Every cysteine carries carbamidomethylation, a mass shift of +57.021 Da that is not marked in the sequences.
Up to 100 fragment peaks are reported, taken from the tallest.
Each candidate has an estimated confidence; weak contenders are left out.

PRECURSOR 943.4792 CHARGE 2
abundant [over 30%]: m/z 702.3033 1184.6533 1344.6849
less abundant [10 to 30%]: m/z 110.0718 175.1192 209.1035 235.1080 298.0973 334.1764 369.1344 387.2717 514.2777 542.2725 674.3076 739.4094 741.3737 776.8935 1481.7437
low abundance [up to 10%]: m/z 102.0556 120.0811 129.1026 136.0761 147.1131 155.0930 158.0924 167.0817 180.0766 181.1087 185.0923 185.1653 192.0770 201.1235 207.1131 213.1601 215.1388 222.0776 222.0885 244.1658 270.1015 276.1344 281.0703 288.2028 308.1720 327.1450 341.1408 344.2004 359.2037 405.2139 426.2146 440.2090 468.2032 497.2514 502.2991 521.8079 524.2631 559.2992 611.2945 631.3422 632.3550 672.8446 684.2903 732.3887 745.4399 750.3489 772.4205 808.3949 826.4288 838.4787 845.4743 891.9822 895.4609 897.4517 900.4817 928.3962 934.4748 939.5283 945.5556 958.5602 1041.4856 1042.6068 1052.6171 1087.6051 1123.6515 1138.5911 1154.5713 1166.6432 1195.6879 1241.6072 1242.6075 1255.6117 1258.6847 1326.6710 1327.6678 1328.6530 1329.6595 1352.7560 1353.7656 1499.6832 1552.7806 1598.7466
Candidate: SFVAHCPELLTEDVIR
Confidence in the match: 99%
Modifications: only the fixed ones
Molecular formula: C83H132N22O26S
Calculated monoisotopic mass: 1884.9404 Da
Mass error: +1.8 ppm
Cleavages seen: 14 of 15
Order not fixed by the main ion series: S1-F2
Ions assigned: 102.0556 = immonium E, 110.0718 = immonium H, 120.0811 = immonium F, 158.0924 = y1-NH3, 175.1192 = y1, 181.1087 = int AH-CO, 185.1653 = int VI-CO, 207.1131 = a2, 209.1035 = int AH, 213.1601 = int VI, 215.1388 = int LT, 235.1080 = b2, 270.1015 = int HC-CO, 288.2028 = y2, 298.0973 = int HC, 308.1720 = int VAH, 334.1764 = b3, 369.1344 = int AHC, 387.2717 = y3, 405.2139 = b4, 468.2032 = int VAHC, 502.2991 = y4, 514.2777 = a5, 524.2631 = b5-H2O, 542.2725 = b5, 631.3422 = y5, 672.8446 = y11²⁺, 674.3076 = a6, 684.2903 = b6-H2O, 702.3033 = b6, 732.3887 = y6, 741.3737 = y12²⁺, 750.3489 = b13²⁺, 776.8935 = y13²⁺, 826.4288 = y14²⁺, 845.4743 = y7, 928.3962 = b8, 934.4748 = precursor-H2O²⁺, 958.5602 = y8, 1041.4856 = b9, 1087.6051 = y9, 1154.5713 = b10, 1166.6432 = y10-H2O, 1184.6533 = y10, 1255.6117 = b11, 1326.6710 = y11-H2O, 1327.6678 = y11-NH3, 1344.6849 = y11, 1481.7437 = y12, 1499.6832 = b13, 1552.7806 = y13, 1598.7466 = b14

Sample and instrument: Sample from Homo sapiens. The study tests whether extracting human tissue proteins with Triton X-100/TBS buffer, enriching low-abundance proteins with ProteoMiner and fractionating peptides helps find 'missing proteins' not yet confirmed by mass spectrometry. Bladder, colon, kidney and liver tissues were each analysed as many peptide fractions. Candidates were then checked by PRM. The sample: material: bladder tissue; method: LC-MS/MS, Q Exactive HF. Digestion of the proteins employed trypsin. Fragmentation method: HCD.